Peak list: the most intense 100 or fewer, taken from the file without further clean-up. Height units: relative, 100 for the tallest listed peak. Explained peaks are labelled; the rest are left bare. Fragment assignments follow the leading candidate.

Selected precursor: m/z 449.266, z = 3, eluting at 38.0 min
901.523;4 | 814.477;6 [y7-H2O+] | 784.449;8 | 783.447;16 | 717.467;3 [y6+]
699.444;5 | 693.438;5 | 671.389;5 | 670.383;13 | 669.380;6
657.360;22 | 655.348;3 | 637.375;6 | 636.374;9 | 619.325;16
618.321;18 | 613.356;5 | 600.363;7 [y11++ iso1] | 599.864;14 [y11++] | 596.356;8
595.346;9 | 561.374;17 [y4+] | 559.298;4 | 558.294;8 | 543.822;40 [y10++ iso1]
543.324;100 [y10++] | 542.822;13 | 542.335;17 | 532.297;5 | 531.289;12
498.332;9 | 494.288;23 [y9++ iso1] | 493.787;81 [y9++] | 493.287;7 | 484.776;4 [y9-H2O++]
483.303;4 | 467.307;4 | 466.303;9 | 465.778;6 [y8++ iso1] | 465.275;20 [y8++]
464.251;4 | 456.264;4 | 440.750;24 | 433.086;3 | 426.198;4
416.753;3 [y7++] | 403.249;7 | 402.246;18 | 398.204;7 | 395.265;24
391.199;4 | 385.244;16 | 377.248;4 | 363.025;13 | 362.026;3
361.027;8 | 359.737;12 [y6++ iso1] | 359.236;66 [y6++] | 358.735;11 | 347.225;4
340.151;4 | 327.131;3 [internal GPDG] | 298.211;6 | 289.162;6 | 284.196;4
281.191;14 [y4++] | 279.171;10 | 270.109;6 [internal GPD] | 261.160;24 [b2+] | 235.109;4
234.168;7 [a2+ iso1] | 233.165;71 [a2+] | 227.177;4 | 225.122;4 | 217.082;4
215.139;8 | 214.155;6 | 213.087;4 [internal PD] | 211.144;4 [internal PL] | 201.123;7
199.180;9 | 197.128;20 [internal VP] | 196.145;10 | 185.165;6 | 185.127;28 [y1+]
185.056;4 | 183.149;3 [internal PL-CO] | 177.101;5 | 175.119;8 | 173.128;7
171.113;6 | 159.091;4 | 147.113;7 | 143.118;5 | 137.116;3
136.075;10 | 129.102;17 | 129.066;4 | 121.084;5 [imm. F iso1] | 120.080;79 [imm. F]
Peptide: FLVGPDGVPLR[Label:13C(6)15N(4)]R[Label:13C(6)15N(4)], high, 99%
Chemical formula: C49[13C]12H100N10[15N]8O15 | Calculated mass: 1344.7781 Da | Backbone bonds with an ion: 8 of 11 | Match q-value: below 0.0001 | Source protein: Glutathione peroxidase 1 (GPX1, P07203) | Residues: 167-178 | Measured neutral mass: 1344.776 Da | Stretches of unproven order: G7-V8, P9-R11

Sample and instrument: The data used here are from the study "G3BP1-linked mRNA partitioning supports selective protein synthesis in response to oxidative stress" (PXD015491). The biological material was derived from Homo sapiens. Proteins were proteolysed with trypsin. The instrument was Orbitrap Fusion Lumos, and the fragmentation method was HCD.